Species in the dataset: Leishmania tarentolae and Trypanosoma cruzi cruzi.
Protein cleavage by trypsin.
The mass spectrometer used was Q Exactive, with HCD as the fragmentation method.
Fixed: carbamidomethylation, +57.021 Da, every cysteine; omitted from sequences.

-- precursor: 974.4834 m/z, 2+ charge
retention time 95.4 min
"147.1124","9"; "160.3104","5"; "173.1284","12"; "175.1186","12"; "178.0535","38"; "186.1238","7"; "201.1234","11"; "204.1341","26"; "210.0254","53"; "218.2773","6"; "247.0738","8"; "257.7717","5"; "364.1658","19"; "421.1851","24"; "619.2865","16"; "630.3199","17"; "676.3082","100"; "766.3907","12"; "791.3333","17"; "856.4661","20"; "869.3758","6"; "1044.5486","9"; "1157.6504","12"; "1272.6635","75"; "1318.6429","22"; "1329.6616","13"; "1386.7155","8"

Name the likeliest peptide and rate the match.
SLTN[Deamidated]GRPGFIIDGPTGCGK (98%)

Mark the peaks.
147.1124  y1
204.1341  y2
364.1658  y3
421.1851  y4
619.2865  y6
676.3082  y7
791.3333  y8
1318.6429  y13
766.3907  y15++
201.1234  b2
630.3199  b6
1044.5486  b10
1272.6635  b12
186.1238  y2-H2O
173.1284  a2

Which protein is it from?
Small ribosomal subunit protein mS29 (LtaPh_1200400, A0A640KGW8, Leishmania tarentolae), residues 139 to 157.